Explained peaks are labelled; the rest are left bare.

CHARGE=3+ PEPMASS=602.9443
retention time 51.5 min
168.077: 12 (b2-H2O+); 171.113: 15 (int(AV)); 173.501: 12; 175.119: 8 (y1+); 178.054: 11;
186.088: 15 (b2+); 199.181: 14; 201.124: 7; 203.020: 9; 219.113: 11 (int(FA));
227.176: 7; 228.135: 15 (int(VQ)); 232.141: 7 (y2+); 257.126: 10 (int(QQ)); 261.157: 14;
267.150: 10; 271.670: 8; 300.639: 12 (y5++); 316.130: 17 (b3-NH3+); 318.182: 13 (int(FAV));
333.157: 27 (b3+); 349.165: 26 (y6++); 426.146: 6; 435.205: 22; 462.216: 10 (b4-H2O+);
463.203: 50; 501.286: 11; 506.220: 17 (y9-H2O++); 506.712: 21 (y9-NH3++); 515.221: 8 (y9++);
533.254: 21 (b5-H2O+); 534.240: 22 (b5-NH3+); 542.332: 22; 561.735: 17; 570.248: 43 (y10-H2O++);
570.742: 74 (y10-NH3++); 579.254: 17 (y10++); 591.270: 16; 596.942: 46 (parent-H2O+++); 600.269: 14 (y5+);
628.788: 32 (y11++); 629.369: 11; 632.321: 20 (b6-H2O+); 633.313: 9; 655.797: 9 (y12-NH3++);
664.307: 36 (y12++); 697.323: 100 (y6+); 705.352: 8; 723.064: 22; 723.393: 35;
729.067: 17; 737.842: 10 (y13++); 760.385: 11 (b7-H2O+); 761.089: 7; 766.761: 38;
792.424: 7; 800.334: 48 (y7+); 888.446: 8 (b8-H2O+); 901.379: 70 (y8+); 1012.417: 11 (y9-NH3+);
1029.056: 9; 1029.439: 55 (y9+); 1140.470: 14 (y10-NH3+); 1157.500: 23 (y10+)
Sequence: QGFFAVQQTCPHCQGR
Conf.: 0.99
Could also be: none
Mods: none
Calculated monoisotopic mass: 1805.8090 Da
Precursor error: +1.1 ppm
Bonds covered: 12 of 15
Neutral mass: 1805.811 Da
Order taken from the database: Q1-G2, H12-Q14

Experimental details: Protease used: trypsin. Acquired with HCD fragmentation.